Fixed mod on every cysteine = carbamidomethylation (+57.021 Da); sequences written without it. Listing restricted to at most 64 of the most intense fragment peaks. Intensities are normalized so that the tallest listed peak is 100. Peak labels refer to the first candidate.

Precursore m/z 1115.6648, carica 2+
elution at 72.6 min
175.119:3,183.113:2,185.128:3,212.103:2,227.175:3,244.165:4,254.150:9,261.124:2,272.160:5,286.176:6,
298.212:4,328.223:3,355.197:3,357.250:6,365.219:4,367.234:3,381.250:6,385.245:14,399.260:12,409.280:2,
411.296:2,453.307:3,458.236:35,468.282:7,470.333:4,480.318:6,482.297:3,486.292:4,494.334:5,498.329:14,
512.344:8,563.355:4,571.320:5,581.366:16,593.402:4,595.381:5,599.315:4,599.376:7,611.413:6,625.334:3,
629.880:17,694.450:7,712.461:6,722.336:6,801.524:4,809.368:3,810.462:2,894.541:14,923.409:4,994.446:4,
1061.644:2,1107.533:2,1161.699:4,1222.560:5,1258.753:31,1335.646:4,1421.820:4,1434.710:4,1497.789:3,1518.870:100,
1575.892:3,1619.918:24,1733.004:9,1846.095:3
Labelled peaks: 175.12 = y1 +R | 458.24 = y4 +PGE | 571.32 = y5 +I | 894.54 = y8 +PLL | 1161.70 = y11 +PGI | 1258.75 = y12 +P | 629.88 = y12(2+) | 1421.82 = y13 +Y | 1518.87 = y14 +P | 1619.92 = y15 +T | 810.46 = y15(2+) | 1733.00 = y16 +L | 1846.10 = y17 +L | 272.16 = b3 +VTA | 385.25 = b4 +I | 498.33 = b5 +L | 611.41 = b6 +L | 712.46 = b7 +T | 183.11 = b2-18 | 254.15 = b3-18 | 367.23 = b4-18 | 480.32 = b5-18 | 593.40 = b6-18 | 694.45 = b7-18 | 244.17 = a3 | 357.25 = a4 | 470.33 = a5 | 185.13 = internal AI | 227.18 = internal IL | 261.12 = internal PY | 286.18 = internal TAI | 298.21 = internal AIL | 328.22 = internal LLT | 365.22 = internal PPGI | 381.25 = internal GIPL | 399.26 = internal TAIL | 411.30 = internal AILL | 625.33 = internal PYPPGI
Peptide matches:
  VTAILLTPYPPGIPLLIPGER - 0.99
Mods: none | Molecular formula: C107H176N24O27 | Theoretical neutral mass: 2229.3137 Da | Error: +0.6 ppm | Matched intensity: 77% | Bond coverage: 12 of 20 | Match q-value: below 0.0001 | Source protein: Arginine/lysine/ornithine decarboxylase (ldcC, Q0K7L5) | Species: Cupriavidus necator | Neutral mass: 2229.315 Da | Order not fixed by the main ion series: V1-A3, P11-I13, P14-L16, P18-E20

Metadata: The sample analysed here came from Cupriavidus necator H16. Recorded for this sample: strain: H16 (DSM 428); genome: GCA_000009285.2; material: whole cells; setting: chemostat steady state; medium: minimal medium, ammonium limitation (fructose carbon source); dilution rate: 0.20 per hour. The proteins were cleaved with trypsin. Instrument: Q Exactive HF (fragmentation by HCD).